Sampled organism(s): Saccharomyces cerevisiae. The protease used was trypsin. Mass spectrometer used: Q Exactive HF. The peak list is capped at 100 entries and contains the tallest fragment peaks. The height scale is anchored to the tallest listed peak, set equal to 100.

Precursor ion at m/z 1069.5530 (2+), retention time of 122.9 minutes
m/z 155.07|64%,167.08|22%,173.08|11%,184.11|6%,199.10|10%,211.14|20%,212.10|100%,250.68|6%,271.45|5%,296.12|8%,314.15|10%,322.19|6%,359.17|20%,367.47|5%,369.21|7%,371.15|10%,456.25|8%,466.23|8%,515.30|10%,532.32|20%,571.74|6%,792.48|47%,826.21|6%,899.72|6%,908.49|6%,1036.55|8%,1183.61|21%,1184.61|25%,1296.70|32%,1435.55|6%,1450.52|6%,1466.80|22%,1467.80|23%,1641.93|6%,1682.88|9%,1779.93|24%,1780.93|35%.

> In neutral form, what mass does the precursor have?
2137.091 Da, which is the difference m/z − 1.00728 multiplied by 2.

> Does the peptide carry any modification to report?
Modifications to report: none.

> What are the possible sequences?
PNFPSEGILFEDFLPIFR (near certain)

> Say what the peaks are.
a2 = 184.11, int LP = 211.14, b2 = 212.10, y2 = 322.19, b3 = 359.17, int PSEG = 371.15, y4-NH3 = 515.30, y4 = 532.32, y6 = 792.48, y8 = 1036.55, y9 = 1183.61, y9 isotope = 1184.61, y10 = 1296.70, y12 = 1466.80, y12 isotope = 1467.80, y14 = 1682.88, y15 = 1779.93, y15 isotope = 1780.93

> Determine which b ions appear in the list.
b2 and b3.

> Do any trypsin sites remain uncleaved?
No.